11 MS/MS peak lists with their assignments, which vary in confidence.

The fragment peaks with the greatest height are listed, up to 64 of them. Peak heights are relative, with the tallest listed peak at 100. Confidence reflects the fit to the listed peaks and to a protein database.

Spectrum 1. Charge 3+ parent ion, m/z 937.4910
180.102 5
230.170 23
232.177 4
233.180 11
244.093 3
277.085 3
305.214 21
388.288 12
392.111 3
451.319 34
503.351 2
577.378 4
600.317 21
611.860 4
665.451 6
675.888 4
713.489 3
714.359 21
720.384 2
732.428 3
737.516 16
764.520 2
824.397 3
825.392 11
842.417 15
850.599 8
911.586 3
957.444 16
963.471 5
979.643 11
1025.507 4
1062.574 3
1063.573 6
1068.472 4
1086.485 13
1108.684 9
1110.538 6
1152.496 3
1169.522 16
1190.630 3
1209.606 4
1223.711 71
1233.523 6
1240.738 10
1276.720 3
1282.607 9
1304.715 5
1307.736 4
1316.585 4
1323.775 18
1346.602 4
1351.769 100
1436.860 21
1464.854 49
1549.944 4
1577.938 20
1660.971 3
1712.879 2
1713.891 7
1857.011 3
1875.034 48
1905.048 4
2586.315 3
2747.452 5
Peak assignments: 451.319 [y1] | 600.317 [y2] | 714.359 [y3] | 842.417 [y4] | 957.444 [y5] | 1086.485 [y6] | 1233.523 [y7] | 1346.602 [y8] | 737.516 [b1] | 850.599 [b2] | 979.643 [b3] | 1108.684 [b4] | 1223.711 [b5] | 1351.769 [b6] | 1464.854 [b7] | 1577.938 [b8] | 825.392 [y4-NH3] | 1068.472 [y6-H2O] | 1169.522 [y7-CH4SO] | 1282.607 [y8-CH4SO] | 1660.971 [b9-CH4SO] | 1905.048 [b11-CH4SO] | 1323.775 [a6] | 1436.860 [a7] | 1549.944 [a8] | 244.093 [int. DQ] | 277.085 [int. M[+15.9949]E] | 392.111 [int. M[+15.9949]ED] | 305.214 [tag ion]
Possible peptides:
1. [+304.2071]-K[+304.2071]LEEDQIIM[+15.9949]EDQNC[+45.9877]K[+304.2071] - 90%
Precursor neutral mass: 2809.451 Da

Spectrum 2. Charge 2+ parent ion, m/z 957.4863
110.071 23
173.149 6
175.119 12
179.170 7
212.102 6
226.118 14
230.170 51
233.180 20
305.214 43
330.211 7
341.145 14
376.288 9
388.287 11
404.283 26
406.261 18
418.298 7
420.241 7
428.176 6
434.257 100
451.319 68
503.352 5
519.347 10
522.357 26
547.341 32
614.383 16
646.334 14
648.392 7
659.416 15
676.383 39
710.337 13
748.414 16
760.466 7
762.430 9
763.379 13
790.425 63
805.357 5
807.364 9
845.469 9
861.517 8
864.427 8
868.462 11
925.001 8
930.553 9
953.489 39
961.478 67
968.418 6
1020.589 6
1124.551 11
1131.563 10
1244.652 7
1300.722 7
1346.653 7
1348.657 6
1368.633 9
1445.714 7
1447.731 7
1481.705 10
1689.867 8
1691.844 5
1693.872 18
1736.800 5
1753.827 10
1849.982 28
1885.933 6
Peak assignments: 451.319 [y1] | 614.383 [y2] | 763.379 [y3] | 864.427 [y4] | 961.478 [y5] | 1124.551 [y6] | 434.257 [b1] | 547.341 [b2] | 676.383 [b3] | 790.425 [b4] | 953.489 [b5] | 406.261 [a1] | 519.347 [a2] | 648.392 [a3] | 762.430 [a4] | 305.214 [tag ion]
Possible peptides:
1. [+304.2071]-EIENYPTC[+45.9877]YK[+304.2071] - 90%
Precursor neutral mass: 1912.958 Da

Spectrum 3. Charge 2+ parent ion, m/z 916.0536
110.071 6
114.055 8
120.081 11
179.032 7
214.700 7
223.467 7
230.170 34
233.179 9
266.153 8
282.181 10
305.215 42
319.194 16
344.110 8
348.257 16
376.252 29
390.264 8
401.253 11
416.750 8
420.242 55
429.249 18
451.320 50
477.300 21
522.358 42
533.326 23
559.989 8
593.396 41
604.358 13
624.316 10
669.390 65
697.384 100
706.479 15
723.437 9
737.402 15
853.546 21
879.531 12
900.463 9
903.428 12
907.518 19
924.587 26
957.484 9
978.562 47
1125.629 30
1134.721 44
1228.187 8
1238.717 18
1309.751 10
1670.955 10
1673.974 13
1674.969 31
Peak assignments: 451.320 [y1] | 522.358 [y2] | 593.396 [y3] | 706.479 [y4] | 853.546 [y5] | 924.587 [y6] | 1134.721 [y8] | 376.252 [b1] | 477.300 [b2] | 697.384 [b4] | 907.518 [b6] | 978.562 [b7] | 1125.629 [b8] | 1238.717 [b9] | 1309.751 [b10] | 669.390 [y10-NH3²⁺] | 348.257 [a1] | 879.531 [a6] | 282.181 [int. PLA] | 429.249 [int. PLAF] | 120.081 [F immonium] | 305.215 [tag ion]
Possible peptides:
1. [TMTpro]-ATGYPLAFIAAK[TMTpro] - 99%
Modified residues: a TMTpro tag on the N-terminus and a TMTpro tag on K12
Chemical formula: C75[13C]14H141N15[15N]4O21
Share of listed intensity explained: 65%
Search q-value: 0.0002
Precursor neutral mass: 1830.093 Da

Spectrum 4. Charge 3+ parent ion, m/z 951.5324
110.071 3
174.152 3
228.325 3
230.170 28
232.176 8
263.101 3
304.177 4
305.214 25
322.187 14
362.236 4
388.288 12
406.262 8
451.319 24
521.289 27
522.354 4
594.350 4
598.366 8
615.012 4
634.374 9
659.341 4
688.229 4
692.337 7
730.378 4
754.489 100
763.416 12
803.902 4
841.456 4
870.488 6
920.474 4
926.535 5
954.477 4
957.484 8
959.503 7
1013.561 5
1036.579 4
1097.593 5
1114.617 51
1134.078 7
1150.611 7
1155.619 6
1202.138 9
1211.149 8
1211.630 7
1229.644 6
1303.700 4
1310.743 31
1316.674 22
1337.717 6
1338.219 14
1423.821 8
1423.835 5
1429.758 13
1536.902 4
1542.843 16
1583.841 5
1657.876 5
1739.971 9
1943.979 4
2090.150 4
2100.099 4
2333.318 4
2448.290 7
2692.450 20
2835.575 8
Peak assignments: 451.319 [y1] | 754.489 [y3] | 926.535 [y5] | 1013.561 [y6] | 1114.617 [y7] | 1229.644 [y8] | 1316.674 [y9] | 1429.758 [y10] | 1542.843 [y11] | 1657.876 [y12] | 406.262 [b1] | 521.289 [b2] | 634.374 [b3] | 763.416 [b4] | 598.366 [b5²⁺] | 1310.743 [b6] | 1423.835 [b7] | 1536.902 [b8] | 1097.593 [y7-NH3] | 1211.630 [y8-H2O] | 1036.579 [y13-H2O²⁺] | 263.101 [int. DF] | 304.177 [int. FR] | 305.214 [tag ion]
Possible peptides:
1. [TMTpro]-TDLEK[TMTpro]DIISDTSGDFRK[TMTpro] - 99%
Modified residues: a TMTpro tag on the N-terminus, a TMTpro tag on K5 and a TMTpro tag on K17
Chemical formula: C106[13C]21H209N25[15N]6O41
Share of listed intensity explained: 59%
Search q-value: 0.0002
Precursor neutral mass: 2851.575 Da

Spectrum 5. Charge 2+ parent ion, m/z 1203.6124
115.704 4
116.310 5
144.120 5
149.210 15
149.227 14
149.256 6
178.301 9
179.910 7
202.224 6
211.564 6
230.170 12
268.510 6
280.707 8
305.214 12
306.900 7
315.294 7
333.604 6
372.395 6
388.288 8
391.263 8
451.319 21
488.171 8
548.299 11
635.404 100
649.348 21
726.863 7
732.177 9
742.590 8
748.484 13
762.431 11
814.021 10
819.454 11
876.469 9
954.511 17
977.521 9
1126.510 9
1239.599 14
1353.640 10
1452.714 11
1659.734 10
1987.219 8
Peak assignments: 451.319 [y1] | 635.404 [y3] | 748.484 [y4] | 954.511 [y6] | 548.299 [b2] | 649.348 [b3] | 762.431 [b4] | 819.454 [b5] | 876.469 [b6] | 977.521 [b7] | 1126.510 [b8] | 1239.599 [b9] | 1353.640 [b10] | 1452.714 [b11] | 391.263 [a1] | 305.214 [tag ion]
Possible peptides:
1. [+304.2071]-NETLGGTC[+45.9877]LNVGC[+45.9877]IPSK[+304.2071] - 90%
Precursor neutral mass: 2405.210 Da

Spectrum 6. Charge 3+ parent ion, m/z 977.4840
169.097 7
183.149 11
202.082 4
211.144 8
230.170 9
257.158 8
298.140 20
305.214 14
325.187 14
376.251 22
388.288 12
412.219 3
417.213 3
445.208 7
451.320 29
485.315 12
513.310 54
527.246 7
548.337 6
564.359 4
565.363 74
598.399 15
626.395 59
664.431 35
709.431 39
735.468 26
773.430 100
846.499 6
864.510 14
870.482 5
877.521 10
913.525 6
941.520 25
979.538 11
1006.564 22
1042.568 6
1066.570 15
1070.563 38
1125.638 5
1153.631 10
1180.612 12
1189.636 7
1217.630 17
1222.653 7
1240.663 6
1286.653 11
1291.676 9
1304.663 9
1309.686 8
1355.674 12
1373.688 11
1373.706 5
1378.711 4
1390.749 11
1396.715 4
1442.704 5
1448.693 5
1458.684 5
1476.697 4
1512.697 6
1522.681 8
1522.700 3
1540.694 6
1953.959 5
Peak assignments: 451.320 [y1] | 565.363 [y2] | 664.431 [y3] | 735.468 [y4] | 864.510 [y5] | 979.538 [y6] | 1066.570 [y7] | 1180.612 [y8] | 1390.749 [y10] | 376.251 [b1] | 513.310 [b2] | 257.158 [b2²⁺] | 626.395 [b3] | 773.430 [b4] | 870.482 [b5] | 941.520 [b6] | 1070.563 [b7] | 1217.630 [b8] | 1304.663 [b9] | 1540.694 [b11] | 548.337 [y2-NH3] | 846.499 [y5-H2O] | 709.431 [b4-CH4SO] | 877.521 [b6-CH4SO] | 1006.564 [b7-CH4SO] | 1153.631 [b8-CH4SO] | 1240.663 [b9-CH4SO] | 1286.653 [b9-H2O] | 1373.688 [b10-H2O] | 1476.697 [b11-CH4SO] | 1522.681 [b11-H2O] | 485.315 [a2] | 598.399 [a3] | 913.525 [a6] | 1042.568 [a7] | 1189.636 [a8] | 1512.697 [a11] | 169.097 [int. PA] | 183.149 [int. PL-CO] | 202.082 [int. NS] | 211.144 [int. PL] | 298.140 [int. PAE] | 325.187 [int. PLN] | 412.219 [int. PLNS] | 445.208 [int. PAEF] | 527.246 [int. PLNSD] | 305.214 [tag ion]
Possible peptides:
1. [+304.2071]-AHIM[+15.9949]PAEFSSC[+45.9877]PLNSDEAVNK[+304.2071] - 90%
Precursor neutral mass: 2929.430 Da

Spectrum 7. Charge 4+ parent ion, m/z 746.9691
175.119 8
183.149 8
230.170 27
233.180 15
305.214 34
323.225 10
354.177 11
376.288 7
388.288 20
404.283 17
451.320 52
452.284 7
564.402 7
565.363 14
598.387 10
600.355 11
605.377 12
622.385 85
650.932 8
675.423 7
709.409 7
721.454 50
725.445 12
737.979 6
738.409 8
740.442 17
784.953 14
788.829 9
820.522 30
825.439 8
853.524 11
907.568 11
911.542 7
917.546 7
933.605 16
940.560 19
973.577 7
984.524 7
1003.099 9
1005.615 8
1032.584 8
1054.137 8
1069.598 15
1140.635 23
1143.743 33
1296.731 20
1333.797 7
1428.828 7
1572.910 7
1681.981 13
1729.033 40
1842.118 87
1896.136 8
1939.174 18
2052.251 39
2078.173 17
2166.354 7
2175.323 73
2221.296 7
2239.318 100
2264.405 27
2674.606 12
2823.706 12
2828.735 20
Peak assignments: 451.320 [y1] | 565.363 [y2] | 622.385 [y3] | 721.454 [y4] | 820.522 [y5] | 933.605 [y6] | 1143.743 [y8] | 404.283 [b1] | 1296.731 [b6] | 1729.033 [b7] | 1842.118 [b8] | 1939.174 [b9] | 2052.251 [b10] | 2264.405 [b12] | 376.288 [a1] | 305.214 [tag ion]
Possible peptides:
1. [TMTpro]-VK[TMTpro]SEEDK[TMTpro]IPLLVVGNK[TMTpro] - 99%
Modified residues: a TMTpro tag on the N-terminus, a TMTpro tag on K2, a TMTpro tag on K7 and a TMTpro tag on K16
Chemical formula: C111[13C]28H238N24[15N]8O37
Share of listed intensity explained: 46%
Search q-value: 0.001
Precursor neutral mass: 2983.847 Da

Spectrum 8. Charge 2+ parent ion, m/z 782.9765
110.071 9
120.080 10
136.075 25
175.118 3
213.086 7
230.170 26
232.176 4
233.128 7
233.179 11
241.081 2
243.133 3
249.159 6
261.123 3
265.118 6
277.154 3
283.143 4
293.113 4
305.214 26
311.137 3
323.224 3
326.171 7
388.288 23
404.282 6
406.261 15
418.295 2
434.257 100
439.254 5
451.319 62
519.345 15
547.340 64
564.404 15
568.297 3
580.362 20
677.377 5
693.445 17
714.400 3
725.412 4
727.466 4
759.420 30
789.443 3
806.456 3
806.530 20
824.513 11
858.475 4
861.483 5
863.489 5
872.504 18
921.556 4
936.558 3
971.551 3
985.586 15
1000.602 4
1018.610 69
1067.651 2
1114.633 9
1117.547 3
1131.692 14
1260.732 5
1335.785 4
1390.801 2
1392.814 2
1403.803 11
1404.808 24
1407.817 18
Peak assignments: 451.319 [y1] | 580.362 [y2] | 693.445 [y3] | 806.530 [y4] | 921.556 [y5] | 1018.610 [y6] | 1131.692 [y7] | 434.257 [b1] | 547.340 [b2] | 759.420 [b4] | 872.504 [b5] | 985.586 [b6] | 1114.633 [b7] | 1000.602 [y6-H2O] | 406.261 [a1] | 519.345 [a2] | 213.086 [int. PD] | 243.133 [int. LE] | 326.171 [int. IPD] | 439.254 [int. IPDL] | 568.297 [int. PDLLE] | 305.214 [tag ion]
Possible peptides:
1. [TMTpro]-EIPDLLEK[TMTpro] - 99%
Modified residues: a TMTpro tag on the N-terminus and a TMTpro tag on K8
Chemical formula: C59[13C]14H123N11[15N]4O21
Share of listed intensity explained: 64%
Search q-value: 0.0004
Precursor neutral mass: 1563.938 Da

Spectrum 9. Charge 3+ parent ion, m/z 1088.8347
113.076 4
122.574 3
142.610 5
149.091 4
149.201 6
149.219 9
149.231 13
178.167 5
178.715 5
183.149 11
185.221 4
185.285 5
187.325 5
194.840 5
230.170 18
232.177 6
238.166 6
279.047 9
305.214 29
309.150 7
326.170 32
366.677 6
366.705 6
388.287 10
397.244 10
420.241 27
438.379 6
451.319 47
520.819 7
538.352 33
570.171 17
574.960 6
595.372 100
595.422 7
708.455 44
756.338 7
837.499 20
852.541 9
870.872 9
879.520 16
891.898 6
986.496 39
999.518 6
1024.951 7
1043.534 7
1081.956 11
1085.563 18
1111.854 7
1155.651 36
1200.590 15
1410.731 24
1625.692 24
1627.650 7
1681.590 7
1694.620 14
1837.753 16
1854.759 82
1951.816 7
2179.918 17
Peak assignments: 451.319 [y1] | 538.352 [y2] | 595.372 [y3] | 708.455 [y4] | 837.499 [y5] | 986.496 [y6] | 1085.563 [y7] | 1200.590 [y8] | 1410.731 [y10] | 420.241 [b1] | 852.541 [b2] | 520.819 [b4²⁺] | 1155.651 [b5] | 1625.692 [b9] | 1854.759 [b11] | 1951.816 [b12] | 2179.918 [b14] | 1081.956 [b14-NH3²⁺] | 279.047 [int. C[+45.9877]E] | 326.170 [int. DPI] | 305.214 [tag ion]
Possible peptides:
1. [+304.2071]-DK[+304.2071]STDC[+45.9877]C[+45.9877]GDNDPIDVC[+45.9877]EIGSK[+304.2071] - 90%
Precursor neutral mass: 3263.482 Da

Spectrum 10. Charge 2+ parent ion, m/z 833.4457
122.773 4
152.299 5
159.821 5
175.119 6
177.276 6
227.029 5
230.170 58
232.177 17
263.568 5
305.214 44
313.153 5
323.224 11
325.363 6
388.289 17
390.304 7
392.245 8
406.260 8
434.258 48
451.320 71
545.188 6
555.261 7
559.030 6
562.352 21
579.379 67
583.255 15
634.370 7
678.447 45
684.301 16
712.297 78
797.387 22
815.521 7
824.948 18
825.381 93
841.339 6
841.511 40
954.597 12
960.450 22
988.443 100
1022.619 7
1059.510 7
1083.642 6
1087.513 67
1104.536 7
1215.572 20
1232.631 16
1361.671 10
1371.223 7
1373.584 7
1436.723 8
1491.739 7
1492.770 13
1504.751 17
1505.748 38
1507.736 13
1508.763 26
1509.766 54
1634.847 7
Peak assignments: 451.320 [y1] | 579.379 [y2] | 678.447 [y3] | 841.511 [y4] | 954.597 [y5] | 1083.642 [y6] | 1232.631 [y7] | 434.258 [b1] | 583.255 [b2] | 712.297 [b3] | 825.381 [b4] | 988.443 [b5] | 1087.513 [b6] | 1215.572 [b7] | 562.352 [y2-NH3] | 406.260 [a1] | 555.261 [a2] | 684.301 [a3] | 797.387 [a4] | 960.450 [a5] | 305.214 [tag ion]
Possible peptides:
1. [+304.2071]-EC[+45.9877]ELYVQK[+304.2071] - 90%
Precursor neutral mass: 1664.877 Da

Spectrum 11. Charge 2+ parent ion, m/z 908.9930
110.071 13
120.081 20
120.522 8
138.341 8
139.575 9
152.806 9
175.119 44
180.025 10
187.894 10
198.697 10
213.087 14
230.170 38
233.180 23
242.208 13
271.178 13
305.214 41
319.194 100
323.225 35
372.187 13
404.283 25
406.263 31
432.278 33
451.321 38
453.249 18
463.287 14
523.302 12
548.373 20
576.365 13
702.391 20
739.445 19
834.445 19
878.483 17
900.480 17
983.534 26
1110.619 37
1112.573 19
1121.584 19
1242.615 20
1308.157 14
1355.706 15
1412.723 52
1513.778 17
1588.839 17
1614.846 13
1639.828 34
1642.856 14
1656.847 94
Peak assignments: 175.119 [y1] | 983.534 [y9] | 1112.573 [y10] | 406.263 [b1] | 463.287 [b2] | 576.365 [b3] | 834.445 [b5] | 1642.856 [b13] | 271.178 [y2-NH3] | 548.373 [a3] | 900.480 [precursor-NH3²⁺] | 120.081 [F immonium] | 305.214 [tag ion]
Possible peptides:
1. [TMTpro]-TGIEEASGAFVYLR - 80%
Precursor neutral mass: 1815.971 Da

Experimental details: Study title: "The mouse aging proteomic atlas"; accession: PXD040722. Sample species: Mus musculus. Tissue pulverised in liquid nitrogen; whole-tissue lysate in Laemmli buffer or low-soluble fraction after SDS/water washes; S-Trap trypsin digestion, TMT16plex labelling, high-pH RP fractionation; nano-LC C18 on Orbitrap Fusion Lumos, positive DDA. Enzymatic digestion was performed using trypsin. The instrument was Orbitrap Fusion Lumos.